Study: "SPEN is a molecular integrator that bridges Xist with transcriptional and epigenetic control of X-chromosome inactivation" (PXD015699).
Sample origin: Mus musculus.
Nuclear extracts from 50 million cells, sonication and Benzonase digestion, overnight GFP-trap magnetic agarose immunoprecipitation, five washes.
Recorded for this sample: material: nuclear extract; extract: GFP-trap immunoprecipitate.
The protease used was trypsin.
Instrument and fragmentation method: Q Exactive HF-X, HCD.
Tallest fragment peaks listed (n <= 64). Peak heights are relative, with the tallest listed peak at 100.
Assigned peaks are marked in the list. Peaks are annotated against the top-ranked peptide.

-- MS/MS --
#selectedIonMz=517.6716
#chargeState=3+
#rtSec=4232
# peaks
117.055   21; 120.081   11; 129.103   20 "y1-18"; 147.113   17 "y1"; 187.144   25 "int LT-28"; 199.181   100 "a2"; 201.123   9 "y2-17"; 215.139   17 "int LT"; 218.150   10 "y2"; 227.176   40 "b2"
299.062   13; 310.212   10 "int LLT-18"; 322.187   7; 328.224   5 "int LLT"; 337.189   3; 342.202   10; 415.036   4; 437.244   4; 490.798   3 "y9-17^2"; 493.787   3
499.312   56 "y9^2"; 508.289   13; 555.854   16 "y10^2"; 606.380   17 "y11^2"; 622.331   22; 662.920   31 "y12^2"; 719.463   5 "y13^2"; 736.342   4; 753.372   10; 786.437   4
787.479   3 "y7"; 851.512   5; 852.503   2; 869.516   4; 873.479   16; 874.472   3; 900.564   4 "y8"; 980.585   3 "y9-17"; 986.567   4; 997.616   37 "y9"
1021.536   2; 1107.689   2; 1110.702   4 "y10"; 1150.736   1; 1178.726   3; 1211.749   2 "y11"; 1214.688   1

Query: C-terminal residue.
The residue is lysine (K).

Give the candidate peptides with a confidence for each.
LLLTLPLLRQTAAK (confident, 99%)

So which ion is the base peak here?
At m/z 199.181: a2, corresponding to the first 2 residues (LL), charge 1+, minus CO.